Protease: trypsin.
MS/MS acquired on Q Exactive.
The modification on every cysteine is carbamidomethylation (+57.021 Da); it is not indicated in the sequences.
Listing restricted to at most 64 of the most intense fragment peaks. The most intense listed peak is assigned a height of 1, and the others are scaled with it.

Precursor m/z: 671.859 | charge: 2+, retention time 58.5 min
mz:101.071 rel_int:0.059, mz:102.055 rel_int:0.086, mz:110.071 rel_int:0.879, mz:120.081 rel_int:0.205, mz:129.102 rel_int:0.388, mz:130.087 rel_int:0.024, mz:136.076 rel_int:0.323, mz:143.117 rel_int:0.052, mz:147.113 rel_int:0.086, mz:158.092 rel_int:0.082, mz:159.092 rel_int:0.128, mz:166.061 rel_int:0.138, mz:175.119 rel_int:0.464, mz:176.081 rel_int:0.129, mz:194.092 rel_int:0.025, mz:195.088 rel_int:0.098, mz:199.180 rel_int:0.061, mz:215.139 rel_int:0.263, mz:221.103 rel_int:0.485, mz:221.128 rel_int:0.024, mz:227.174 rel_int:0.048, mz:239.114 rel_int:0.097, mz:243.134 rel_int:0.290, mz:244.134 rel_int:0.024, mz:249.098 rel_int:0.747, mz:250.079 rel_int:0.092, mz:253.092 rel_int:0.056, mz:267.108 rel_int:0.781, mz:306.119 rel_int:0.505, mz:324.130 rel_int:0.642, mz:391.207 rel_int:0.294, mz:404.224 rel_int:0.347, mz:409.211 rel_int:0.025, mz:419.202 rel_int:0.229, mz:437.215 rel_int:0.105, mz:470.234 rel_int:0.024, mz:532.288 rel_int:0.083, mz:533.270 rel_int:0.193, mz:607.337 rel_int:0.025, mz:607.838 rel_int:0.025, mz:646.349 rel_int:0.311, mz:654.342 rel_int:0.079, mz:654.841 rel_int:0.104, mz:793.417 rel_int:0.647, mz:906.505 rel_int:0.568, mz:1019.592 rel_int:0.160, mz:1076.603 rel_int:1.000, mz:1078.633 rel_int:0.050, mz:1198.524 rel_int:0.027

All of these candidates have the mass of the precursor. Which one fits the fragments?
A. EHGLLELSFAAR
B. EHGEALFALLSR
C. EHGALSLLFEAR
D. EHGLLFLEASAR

Candidate D.

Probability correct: 99%
Assignments:
175.119 → y1+
404.224 → y4+
533.270 → y5+
646.349 → y6+
793.417 → y7+
906.505 → y8+
1019.592 → y9+
1076.603 → y10+
607.337 → y11++
267.108 → b2+
324.130 → b3+
437.215 → b4+
158.092 → y1-NH3+
249.098 → b2-H2O+
306.119 → b3-H2O+
419.202 → b4-H2O+
532.288 → b5-H2O+
102.055 → a1+
239.114 → a2+
195.088 → int. HG
199.180 → int. LL-CO
215.139 → int. LE-CO
227.174 → int. LL
243.134 → int. LE
110.071 → Imm-H
120.081 → Imm-F
607.838 → y11++ M+1